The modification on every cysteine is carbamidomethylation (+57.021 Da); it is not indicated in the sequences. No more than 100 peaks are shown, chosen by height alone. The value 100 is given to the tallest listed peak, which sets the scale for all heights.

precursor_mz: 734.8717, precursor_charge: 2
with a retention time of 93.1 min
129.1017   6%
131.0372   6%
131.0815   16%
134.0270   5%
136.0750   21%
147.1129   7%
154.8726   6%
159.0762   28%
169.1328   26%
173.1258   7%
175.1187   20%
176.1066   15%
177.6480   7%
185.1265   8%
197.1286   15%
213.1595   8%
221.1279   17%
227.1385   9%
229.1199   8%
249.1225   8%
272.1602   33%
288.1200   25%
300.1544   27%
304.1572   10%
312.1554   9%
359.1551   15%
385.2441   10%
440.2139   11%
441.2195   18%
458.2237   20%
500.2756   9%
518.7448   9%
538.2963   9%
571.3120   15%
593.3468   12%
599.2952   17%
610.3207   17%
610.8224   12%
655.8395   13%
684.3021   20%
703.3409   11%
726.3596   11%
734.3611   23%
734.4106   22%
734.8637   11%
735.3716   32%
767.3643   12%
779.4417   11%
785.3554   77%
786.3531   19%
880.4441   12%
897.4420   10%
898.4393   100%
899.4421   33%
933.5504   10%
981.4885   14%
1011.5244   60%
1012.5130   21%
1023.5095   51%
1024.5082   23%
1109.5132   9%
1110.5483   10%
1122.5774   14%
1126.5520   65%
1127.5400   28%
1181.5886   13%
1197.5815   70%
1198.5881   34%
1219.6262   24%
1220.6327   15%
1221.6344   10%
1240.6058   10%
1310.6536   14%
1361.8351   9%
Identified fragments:
131.0815,a2
159.0762,b2
175.1187,y1
185.1265,int AI
229.1199,int DL
272.1602,b3
300.1544,int IAD
304.1572,y2
440.2139,b5-H2O
441.2195,y3
458.2237,b5
571.3120,b6
599.2952,y10^2
655.8395,y11^2
684.3021,y5
726.3596,precursor-NH3^2
785.3554,y6
786.3531,y6 isotope
898.4393,y7
899.4421,y7 isotope
1011.5244,y8
1109.5132,y9-NH3
1126.5520,y9
1197.5815,y10
1198.5881,y10 isotope
1310.6536,y11
Peptide call: SAIADLLTNEHER, probability 99%
Modifications: none
Theoretical neutral mass: 1467.7318 Da
Intensity explained: 52%
Bond coverage: 10 of 12
Neutral mass: 1467.729 Da
Cleavage: one end was not made by the enzyme

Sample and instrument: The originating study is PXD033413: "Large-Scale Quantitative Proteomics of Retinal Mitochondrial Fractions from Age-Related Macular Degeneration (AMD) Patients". Sample from Homo sapiens. Experimental condition: material: retinal pigment epithelium, organelle-enriched fraction; clinical group: no AMD (Minnesota Grading System stage 1). Cleaved with trypsin. MS instrument: Orbitrap Fusion Lumos.